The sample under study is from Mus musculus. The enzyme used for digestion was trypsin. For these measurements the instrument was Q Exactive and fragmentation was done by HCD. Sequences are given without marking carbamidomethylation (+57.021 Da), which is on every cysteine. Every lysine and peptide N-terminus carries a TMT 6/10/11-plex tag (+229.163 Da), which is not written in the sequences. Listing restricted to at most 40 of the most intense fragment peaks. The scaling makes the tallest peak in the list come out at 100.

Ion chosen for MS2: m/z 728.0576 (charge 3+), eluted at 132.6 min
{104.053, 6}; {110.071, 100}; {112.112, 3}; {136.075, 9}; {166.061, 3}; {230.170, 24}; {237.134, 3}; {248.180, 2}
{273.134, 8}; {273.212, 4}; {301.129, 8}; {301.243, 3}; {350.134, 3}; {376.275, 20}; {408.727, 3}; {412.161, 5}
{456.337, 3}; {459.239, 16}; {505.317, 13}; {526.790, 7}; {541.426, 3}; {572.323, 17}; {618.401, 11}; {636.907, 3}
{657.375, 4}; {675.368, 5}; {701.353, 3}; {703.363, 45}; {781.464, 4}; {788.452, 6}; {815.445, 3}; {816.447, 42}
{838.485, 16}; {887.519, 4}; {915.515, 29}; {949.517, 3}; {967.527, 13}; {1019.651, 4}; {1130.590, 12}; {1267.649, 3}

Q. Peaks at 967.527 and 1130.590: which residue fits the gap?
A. The gap is 163.063, which matches tyrosine (Y), residue mass 163.063.

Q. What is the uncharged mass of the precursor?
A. By the relation M = (m/z − 1.00728) × 3, M is 2181.151 Da.

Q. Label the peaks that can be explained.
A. imm M (104.053) | imm H (110.071) | imm Y (136.075) | intact tag (230.170) | internal VH (237.134) | internal HY-CO (273.134) | internal HY (301.129) | internal YEG (350.134) | y1 (376.275) | b3 (459.239) | y2 (505.317) | b8++ (526.790) | b4 (572.323) | y3 (618.401) | a5 (675.368) | b11++ (701.353) | b5 (703.363) | y4 (781.464) | a6 (788.452) | b6 (816.447) | y5 (838.485) | a7 (887.519) | b7 (915.515) | y6-H2O (949.517) | y6 (967.527) | y7 (1130.590) | y8 (1267.649)

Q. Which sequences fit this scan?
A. {"GGDLMLVHYEGYLEK": 0.99}